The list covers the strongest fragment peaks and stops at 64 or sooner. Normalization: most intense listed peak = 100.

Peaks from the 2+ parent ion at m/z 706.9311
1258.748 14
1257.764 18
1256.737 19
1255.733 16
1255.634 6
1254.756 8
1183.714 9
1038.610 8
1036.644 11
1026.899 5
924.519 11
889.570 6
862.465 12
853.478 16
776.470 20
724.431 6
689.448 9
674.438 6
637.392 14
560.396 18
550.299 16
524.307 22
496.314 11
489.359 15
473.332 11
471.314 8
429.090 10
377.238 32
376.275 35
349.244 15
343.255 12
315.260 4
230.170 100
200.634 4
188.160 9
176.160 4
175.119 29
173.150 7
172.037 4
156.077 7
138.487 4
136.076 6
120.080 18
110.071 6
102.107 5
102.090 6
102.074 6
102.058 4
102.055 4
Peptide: (+229.16)-FFISEALK(+229.16), 0.99
Mods: a TMT 6/10/11-plex tag on the N-terminus and a TMT 6/10/11-plex tag on K8 | Chemical formula: C63[13C]8H111N11[15N]2O16 | Calculated mass: 1411.8481 Da | Error: -0.3 ppm | Explained intensity: 56% | Cleavages seen: 7 of 7 | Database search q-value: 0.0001 | From protein: Gamma-glutamyl hydrolase (Ggh, Q62867) | Organism: Rattus norvegicus | Order not fixed by the main ion series: none
Labelled peaks: y1 376.275, y2 489.359, y3 560.396, y4 689.448, y5 776.470, y6 889.570, y7 1036.644, b1 377.238, b2 524.307, b3 637.392, b4 724.431, b5 853.478, b6 924.519, a1 349.244, a2 496.314, immonium E 102.055, immonium F 120.080, intact tag 230.170

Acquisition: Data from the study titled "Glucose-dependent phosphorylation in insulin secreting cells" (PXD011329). Organism(s): Rattus norvegicus. Experimental condition: strain: INS-1E; material: cell lysate; medium: Krebs-Ringer bicarbonate HEPES buffer; multiplexed conditions: high glucose 16.7 mM and low glucose 2.5 mM at 5, 30 and 60 min. Proteins were digested with trypsin. Spectra from LTQ Orbitrap Elite.